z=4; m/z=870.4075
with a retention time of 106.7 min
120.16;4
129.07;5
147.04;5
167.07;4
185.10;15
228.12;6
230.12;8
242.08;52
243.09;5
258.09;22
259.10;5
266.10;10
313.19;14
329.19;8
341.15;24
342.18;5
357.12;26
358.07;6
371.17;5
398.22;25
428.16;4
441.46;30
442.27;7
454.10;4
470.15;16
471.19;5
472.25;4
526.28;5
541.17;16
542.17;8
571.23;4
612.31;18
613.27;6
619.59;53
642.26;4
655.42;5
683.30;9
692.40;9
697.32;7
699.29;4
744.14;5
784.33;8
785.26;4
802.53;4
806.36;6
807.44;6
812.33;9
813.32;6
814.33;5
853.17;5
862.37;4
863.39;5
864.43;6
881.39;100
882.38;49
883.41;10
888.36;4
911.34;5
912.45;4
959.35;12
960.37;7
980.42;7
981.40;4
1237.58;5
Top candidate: (ac)-AAGVEAAAEVAATEPKMEEESGAPC(cam)VPSGNGAPGPK
Confidence in the match: almost certain, 99%
Mods: acetylation on the N-terminus and carbamidomethylation on C25
Formula: C145H232N40O55S2
Theoretical neutral mass: 3477.6028 Da
Cleavages seen: 15 of 35
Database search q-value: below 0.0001
Protein match: Heterogeneous nuclear ribonucleoprotein M (Hnrnpm, Q9D0E1)
Position in protein: 2-37
Protein's organism: Mus musculus
Assignments:
y1-H2O 129.07
y1 147.04
b2-H2O 167.07
b2 185.10
b3 242.08
a4 313.19
b4 341.15
y4 398.22
y10(2+) 441.46
b5 470.15
b5 isotope 471.19
y6 526.28
b6 541.17
b7 612.31
b7 isotope 613.27
y13(2+) 619.59
b8 683.30
y8 697.32
y9 784.33
y9 isotope 785.26
b9 812.33
y10-H2O 863.39
y10-NH3 864.43
y10 881.39
y10 isotope 882.38
y13 1237.58

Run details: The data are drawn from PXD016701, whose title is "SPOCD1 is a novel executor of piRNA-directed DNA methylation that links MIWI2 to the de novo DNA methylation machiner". Species of origin: Mus musculus. Sample conditions: material: foetal testis; time: embryonic day 16.5; genotype: Spocd1 HA-tagged (Spocd1HA/+); treatment: benzonase; extract: anti-HA immunoprecipitation. Protease for the digest: trypsin. How were the spectra acquired? On Orbitrap Fusion Lumos, using HCD. Fragment m/z values are accurate only to about 0.5.